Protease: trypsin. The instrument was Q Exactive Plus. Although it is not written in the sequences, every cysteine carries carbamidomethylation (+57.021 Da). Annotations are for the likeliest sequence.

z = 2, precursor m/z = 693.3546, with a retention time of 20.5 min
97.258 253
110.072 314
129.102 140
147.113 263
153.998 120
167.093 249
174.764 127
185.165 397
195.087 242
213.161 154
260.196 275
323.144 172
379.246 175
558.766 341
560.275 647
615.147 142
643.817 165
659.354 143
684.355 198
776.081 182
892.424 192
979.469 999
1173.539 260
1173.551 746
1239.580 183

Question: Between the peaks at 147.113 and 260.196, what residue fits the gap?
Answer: They sit 113.083 apart, and that matches leucine or isoleucine (L/I) (residue mass 113.084).

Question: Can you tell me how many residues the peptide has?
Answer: It has 12 residues.

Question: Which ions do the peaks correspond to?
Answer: {"147.113": "y1 +K", "260.196": "y2 +L", "892.424": "y7", "979.469": "y8 +S", "558.766": "y9++ +H", "1173.551": "y10 +G", "643.817": "y11++ +I", "213.161": "b2 +VI", "1239.580": "b11", "129.102": "y1-H2O", "185.165": "a2", "684.355": "p-H2O++", "167.093": "internal-GH-CO", "195.087": "internal-GH", "110.072": "immonium H"}

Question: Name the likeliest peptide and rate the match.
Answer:
- VIGHSMQNCVLK | 0.99

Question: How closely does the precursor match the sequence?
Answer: -0.6 ppm, based on a calculated m/z of 693.3550.

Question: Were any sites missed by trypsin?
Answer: No missed cleavages.

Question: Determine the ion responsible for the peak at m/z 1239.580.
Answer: That peak, m/z 1239.580, is b11: the first 11 residues (VIGHSMQNCVL), charge 1+.